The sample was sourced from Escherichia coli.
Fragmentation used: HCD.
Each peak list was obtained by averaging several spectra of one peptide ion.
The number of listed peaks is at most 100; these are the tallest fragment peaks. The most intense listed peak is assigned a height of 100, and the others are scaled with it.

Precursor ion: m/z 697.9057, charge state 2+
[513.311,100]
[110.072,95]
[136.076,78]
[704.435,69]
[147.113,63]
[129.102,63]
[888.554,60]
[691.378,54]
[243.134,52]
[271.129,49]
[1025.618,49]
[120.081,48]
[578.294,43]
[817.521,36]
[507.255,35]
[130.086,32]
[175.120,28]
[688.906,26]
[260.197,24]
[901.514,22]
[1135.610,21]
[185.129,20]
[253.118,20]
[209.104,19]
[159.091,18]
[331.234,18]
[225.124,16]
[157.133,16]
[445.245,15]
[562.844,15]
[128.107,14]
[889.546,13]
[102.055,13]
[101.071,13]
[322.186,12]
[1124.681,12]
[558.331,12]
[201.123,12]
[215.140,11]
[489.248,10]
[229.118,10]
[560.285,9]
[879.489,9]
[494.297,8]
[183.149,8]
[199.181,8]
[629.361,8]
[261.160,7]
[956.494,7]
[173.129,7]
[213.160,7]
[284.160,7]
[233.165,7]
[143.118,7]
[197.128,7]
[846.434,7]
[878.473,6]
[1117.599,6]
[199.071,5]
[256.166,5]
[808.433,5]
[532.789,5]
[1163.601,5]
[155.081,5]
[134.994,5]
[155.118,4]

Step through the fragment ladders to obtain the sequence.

Since the precursor at m/z 697.9057 has charge 2+, its neutral mass is 1393.797 Da.

y ladder, read from the C-terminal end, beginning with water plus a proton (19.018):
y1 147.113: +128.095 = K
y2 260.197: +113.084 = L/I
y3 331.234: +71.037 = A
y4 494.297: +163.063 = Y
y6 704.435: +210.138 = possibly L/I + P (order not shown)
y7 817.521: +113.086 = L/I
y8 888.554: +71.033 = A
y9 1025.618: +137.064 = H
y10 1124.681: +99.063 = V
From the last y ion to the whole peptide (MH+): 270.12 = residues left unassigned

b series | from N-terminus | start H+ (1.007):
b? 271.129: +270.122 = residues left unassigned
b? 507.255: +236.126 = possibly H + V (order not shown)
b? 578.294: +71.039 = A
b? 691.378: +113.084 = L/I
b? 901.514: +210.136 = possibly L/I + P (order not shown)
b? 1135.610: +234.096 = possibly A + Y, or F + S, or H + P (order not shown)
Step from the last b ion to MH+ less water: 241.18 = possibly K + L/I (order not shown)

The steps fix [270.122]VHAL[210.136]YALK, where a mass stands for residues that they leave open. I and L are not distinguished.

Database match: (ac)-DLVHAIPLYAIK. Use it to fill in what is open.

- (ac)-DL: calculated 270.122, observed 270.122
- PL: calculated 210.137, observed 210.136
Its calculated mass is 1393.797 Da, and the precursor gives 1393.797.

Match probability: 0.99
Fragment assignments: 147.113 y1, 260.197 y2, 331.234 y3, 494.297 y4, 704.435 y6, 817.521 y7, 888.554 y8, 1025.618 y9, 513.311 y9++, 1124.681 y10, 562.844 y10++, 271.129 b2, 507.255 b4, 578.294 b5, 691.378 b6, 901.514 b8, 532.789 b9++, 1135.610 b10, 129.102 y1-H2O, 130.086 y1-NH3, 253.118 b2-H2O, 489.248 b4-H2O, 560.285 b5-H2O, 1117.599 b10-H2O, 243.134 a2, 688.906 prec-H2O++, 157.133 internal AI-CO, 185.129 internal AI, 209.104 internal HA, 213.160 internal LV, 322.186 internal HAI, 445.245 internal PLYA, 558.331 internal PLYAI, 110.072 H immonium, 136.076 Y immonium, 889.546 y8 13C